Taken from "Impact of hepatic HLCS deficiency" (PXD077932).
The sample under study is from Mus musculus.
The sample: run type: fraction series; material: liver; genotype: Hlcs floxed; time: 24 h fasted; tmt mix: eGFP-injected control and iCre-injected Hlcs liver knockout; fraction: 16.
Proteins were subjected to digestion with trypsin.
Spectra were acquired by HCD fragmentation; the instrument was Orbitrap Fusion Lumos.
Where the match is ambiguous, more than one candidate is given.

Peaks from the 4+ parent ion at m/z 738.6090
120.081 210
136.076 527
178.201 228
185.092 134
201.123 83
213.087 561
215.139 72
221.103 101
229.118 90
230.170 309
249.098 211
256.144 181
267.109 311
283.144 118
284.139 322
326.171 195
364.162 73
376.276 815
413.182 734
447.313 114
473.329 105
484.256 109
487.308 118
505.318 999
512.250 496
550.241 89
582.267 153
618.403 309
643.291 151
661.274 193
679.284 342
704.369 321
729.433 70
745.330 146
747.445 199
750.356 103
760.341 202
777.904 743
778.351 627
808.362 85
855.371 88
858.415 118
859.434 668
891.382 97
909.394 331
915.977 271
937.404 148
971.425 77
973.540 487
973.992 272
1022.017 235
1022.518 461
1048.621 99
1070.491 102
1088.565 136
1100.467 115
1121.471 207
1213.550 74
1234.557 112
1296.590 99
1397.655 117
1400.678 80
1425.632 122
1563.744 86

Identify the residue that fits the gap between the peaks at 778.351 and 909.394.
For a gap of 131.043, the match is methionine (M), with residue mass 131.040.

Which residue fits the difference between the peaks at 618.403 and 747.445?
Observed difference: 129.042. Matching residue: glutamate (E). Residue mass: 129.043.

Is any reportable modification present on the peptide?
Yes. Reportable: a TMT 6/10/11-plex tag on K21.

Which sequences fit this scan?
EHPWEVMPDLYFYRDPEEIEK[TMT6plex]
Probability correct: 0.99

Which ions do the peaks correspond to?
376.276 -> y1, 505.318 -> y2, 618.403 -> y3, 747.445 -> y4, 973.540 -> y6, 1088.565 -> y7, 704.369 -> y9²⁺, 777.904 -> y10²⁺, 859.434 -> y11²⁺, 915.977 -> y12²⁺, 1022.017 -> y14²⁺, 267.109 -> b2, 364.162 -> b3, 550.241 -> b4, 679.284 -> b5, 778.351 -> b6, 909.394 -> b7, 1121.471 -> b9, 1234.557 -> b10, 487.308 -> y2-H2O, 729.433 -> y4-H2O, 249.098 -> b2-H2O, 661.274 -> b5-H2O, 760.341 -> b6-H2O, 891.382 -> b7-H2O, 750.356 -> a6, 185.092 -> int(PD-CO), 201.123 -> int(EV-CO), 213.087 -> int(PD), 229.118 -> int(EV), 256.144 -> int(PW-CO), 284.139 -> int(PW), 326.171 -> int(PDL), 413.182 -> int(PWE), 512.250 -> int(PWEV), 582.267 -> int(FYRD), 643.291 -> int(PWEVM), 120.081 -> Imm-F, 136.076 -> Imm-Y, 230.170 -> tag ion, 1022.518 -> y14²⁺ isotope